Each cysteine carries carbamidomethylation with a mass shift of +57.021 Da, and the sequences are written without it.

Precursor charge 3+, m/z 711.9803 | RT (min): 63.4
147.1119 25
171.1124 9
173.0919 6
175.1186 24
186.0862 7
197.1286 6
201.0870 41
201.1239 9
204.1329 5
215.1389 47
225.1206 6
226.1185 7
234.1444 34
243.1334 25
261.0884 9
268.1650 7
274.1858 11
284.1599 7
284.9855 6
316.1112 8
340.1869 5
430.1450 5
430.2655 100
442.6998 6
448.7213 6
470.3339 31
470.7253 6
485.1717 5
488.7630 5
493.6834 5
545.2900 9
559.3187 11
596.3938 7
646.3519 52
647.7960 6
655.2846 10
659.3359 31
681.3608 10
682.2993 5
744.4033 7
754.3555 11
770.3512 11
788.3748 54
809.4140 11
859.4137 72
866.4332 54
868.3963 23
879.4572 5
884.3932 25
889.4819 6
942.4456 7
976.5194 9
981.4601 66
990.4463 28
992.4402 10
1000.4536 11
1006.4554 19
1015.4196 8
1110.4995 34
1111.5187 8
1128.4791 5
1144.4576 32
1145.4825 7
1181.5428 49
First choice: AVSMHEVNM[+15.9949]EMAENDPVSK
Certainty: more likely than not
Alternatives: AVSMHEVNMEM[+15.9949]AENDPVSK [less likely]; AVSM[+15.9949]HEVNMEMAENDPVSK [less likely]
Neutral mass: 2132.919 Da
Explained peaks (first sequence):
147.1119 25 y(1)
171.1124 9 b(2)
173.0919 6 none
175.1186 24 none
186.0862 7 none
197.1286 6 none
201.0870 41 none
201.1239 9 none
204.1329 5 none
215.1389 47 none
225.1206 6 none
226.1185 7 none
234.1444 34 y(2)
243.1334 25 none
261.0884 9 none
268.1650 7 none
274.1858 11 none
284.1599 7 internal PVS
284.9855 6 none
316.1112 8 none
340.1869 5 none
430.1450 5 none
430.2655 100 y(4)
442.6998 6 none
448.7213 6 none
470.3339 31 none
470.7253 6 none
485.1717 5 none
488.7630 5 none
493.6834 5 none
545.2900 9 y(5)
559.3187 11 none
596.3938 7 none
646.3519 52 none
647.7960 6 none
655.2846 10 b(6)
659.3359 31 y(6)
681.3608 10 none
682.2993 5 none
744.4033 7 none
754.3555 11 b(7)
770.3512 11 none
788.3748 54 y(7)
809.4140 11 none
859.4137 72 y(8)
866.4332 54 none
868.3963 23 b(8)
879.4572 5 none
884.3932 25 none
889.4819 6 none
942.4456 7 none
976.5194 9 none
981.4601 66 none
990.4463 28 y(9)
992.4402 10 none
1000.4536 11 none
1006.4554 19 none
1015.4196 8 b(9)
1110.4995 34 none
1111.5187 8 none
1128.4791 5 none
1144.4576 32 b(10)
1145.4825 7 none
1181.5428 49 none
Apparently also in the isolation window: ELAEDGYSGVEVR, charge 2, m/z 712.34; its peaks: 175.1186: y(1); 243.1334: b(2); 274.1858: y(2); 559.3187: y(5); 646.3519: y(6); 809.4140: y(7); 866.4332: y(8); 981.4601: y(9); 1110.4995: y(10); 1181.5428: y(11)

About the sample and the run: Taxonomy: Mus musculus. The sample: material: whole brain; genotype: microglia-specific Grb2 knockout (Cx3cr1-Cre Grb2 fl/fl); health: hydrocephalus. Enzymatic digestion was performed using trypsin. Acquisition: HCD on Q Exactive Plus.